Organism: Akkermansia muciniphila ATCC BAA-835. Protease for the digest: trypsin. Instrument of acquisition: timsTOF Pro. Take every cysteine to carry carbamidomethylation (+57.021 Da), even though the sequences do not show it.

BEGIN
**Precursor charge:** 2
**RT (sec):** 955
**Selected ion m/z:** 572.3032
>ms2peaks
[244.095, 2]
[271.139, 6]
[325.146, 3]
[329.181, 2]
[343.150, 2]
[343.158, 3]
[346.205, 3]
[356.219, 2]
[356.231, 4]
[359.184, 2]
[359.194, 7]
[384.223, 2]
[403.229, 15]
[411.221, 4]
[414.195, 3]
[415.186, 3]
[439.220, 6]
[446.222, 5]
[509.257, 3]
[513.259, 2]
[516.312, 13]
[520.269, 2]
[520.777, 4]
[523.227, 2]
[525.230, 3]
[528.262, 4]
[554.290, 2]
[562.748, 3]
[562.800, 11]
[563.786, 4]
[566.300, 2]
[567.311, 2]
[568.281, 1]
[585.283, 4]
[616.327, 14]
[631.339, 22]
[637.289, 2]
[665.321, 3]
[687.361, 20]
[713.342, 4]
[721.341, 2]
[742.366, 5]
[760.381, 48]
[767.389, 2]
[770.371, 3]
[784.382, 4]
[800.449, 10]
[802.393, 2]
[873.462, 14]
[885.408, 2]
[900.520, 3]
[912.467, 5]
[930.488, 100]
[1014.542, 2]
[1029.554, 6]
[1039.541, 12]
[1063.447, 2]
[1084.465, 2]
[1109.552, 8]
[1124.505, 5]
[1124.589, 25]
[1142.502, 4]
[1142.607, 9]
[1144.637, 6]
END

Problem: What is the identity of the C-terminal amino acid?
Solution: It is lysine (K).

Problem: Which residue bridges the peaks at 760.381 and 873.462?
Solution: With a residue mass of 113.084, leucine or isoleucine (L/I) matches the gap of 113.081.

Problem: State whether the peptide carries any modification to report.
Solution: Nope.

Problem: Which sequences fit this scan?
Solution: NVGIEDLGQAK
Confidence: almost certain

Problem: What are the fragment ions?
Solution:
m/z 271.139: b3
m/z 329.181: y3-NH3
m/z 346.205: y3
m/z 356.231: a4
m/z 384.223: b4
m/z 403.229: y4
m/z 414.195: int(DLGQ)
m/z 516.312: y5
m/z 563.786: parent-NH3 2+
m/z 631.339: y6
m/z 742.366: y7-H2O
m/z 760.381: y7
m/z 873.462: y8
m/z 912.467: y9-H2O
m/z 930.488: y9
m/z 1029.554: y10

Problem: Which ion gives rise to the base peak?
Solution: Peak at m/z 930.488, assigned y9: the last 9 residues (GIEDLGQAK), charge 1+.

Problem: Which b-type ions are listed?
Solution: b3 and b4.

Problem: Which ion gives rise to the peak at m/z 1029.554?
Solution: The ion at m/z 1029.554 is y10, corresponding to the last 10 residues (VGIEDLGQAK), charge 1+.